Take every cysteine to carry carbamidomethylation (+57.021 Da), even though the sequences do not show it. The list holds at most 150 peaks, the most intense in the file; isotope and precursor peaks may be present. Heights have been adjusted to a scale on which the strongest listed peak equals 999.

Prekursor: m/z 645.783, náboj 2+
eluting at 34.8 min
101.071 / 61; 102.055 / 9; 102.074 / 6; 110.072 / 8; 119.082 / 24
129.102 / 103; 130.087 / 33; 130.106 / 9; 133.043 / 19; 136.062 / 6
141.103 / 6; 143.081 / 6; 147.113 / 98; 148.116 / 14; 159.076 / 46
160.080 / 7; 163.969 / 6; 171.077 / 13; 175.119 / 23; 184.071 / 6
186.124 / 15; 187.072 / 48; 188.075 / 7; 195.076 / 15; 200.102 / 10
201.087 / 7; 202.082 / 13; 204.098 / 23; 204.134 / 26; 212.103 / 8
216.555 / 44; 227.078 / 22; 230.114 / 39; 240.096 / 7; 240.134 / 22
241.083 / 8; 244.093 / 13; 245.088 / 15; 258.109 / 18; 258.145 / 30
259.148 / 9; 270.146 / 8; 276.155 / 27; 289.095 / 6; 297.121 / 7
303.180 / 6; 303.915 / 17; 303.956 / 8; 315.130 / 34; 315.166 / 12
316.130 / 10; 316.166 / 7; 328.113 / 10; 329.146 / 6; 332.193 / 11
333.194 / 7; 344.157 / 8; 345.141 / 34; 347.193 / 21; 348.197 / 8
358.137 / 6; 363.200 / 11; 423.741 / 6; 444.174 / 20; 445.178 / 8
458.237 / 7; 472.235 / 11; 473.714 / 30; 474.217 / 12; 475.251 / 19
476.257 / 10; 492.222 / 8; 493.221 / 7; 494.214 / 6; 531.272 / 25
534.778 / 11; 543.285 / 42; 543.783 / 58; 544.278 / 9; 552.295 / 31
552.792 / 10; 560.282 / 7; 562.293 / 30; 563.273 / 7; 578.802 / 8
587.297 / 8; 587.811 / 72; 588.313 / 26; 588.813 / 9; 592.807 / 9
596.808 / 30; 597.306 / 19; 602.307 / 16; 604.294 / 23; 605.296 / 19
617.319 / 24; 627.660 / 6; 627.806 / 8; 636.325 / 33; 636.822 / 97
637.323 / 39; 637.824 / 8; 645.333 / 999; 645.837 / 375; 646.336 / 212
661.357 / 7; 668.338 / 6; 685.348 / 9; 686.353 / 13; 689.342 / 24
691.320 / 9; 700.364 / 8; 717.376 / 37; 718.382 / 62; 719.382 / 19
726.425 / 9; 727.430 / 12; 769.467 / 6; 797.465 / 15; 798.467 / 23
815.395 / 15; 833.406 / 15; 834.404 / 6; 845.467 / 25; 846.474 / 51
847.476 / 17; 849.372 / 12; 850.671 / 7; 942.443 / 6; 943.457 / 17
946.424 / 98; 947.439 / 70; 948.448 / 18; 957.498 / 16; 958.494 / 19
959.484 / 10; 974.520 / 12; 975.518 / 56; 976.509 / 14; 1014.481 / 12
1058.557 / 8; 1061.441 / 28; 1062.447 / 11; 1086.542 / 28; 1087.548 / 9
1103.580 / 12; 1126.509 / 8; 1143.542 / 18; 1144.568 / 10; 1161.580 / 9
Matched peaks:
946.42,y8
101.07,immonium Q
230.11,b2
345.14,b3
473.71,y8++
1061.44,y9
531.27,y4
689.34,y6
175.12,y1
133.04,immonium C(cam)
602.31,y5
849.37,y7
474.22,y8++ iso1
1062.45,y9 iso1
328.11,b3-NH3
212.10,b2-H2O
102.07,immonium Q iso1
Assignment: TQDPCSAPQMR
Conf.: probable
Next best: nothing close
Molecular formula: C50H83N17O19S2
Calculated monoisotopic mass: 1289.5493 Da
Intensity explained: 10%
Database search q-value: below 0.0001
Protein: Utrophin (Utrn, E9Q6R7)
Position in protein: 2186-2196
Residues whose order the peaks leave open: T1-Q2, P8-M10
Apparently also in the isolation window: DAQEKLEQAEK [z=2] - y1 147.11, b2 187.07, y2 276.16, b3 315.13, y3 347.19, b4 444.17, y4 475.25, y5 604.29, b6 685.35, y6 717.38, y8 974.52

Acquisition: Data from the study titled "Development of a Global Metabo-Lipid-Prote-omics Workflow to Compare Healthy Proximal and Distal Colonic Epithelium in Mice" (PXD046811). The analysed material came from Mus musculus. MTBE/MeOH/NH4Cl extraction; protein pellet lysed in urea, reduced, alkylated, trypsin digested, C18 desalted; nanoLC Q Exactive HF-X, DDA, positive mode. Protease: trypsin. The mass spectrometer used was Q Exactive HF-X, with HCD as the fragmentation method.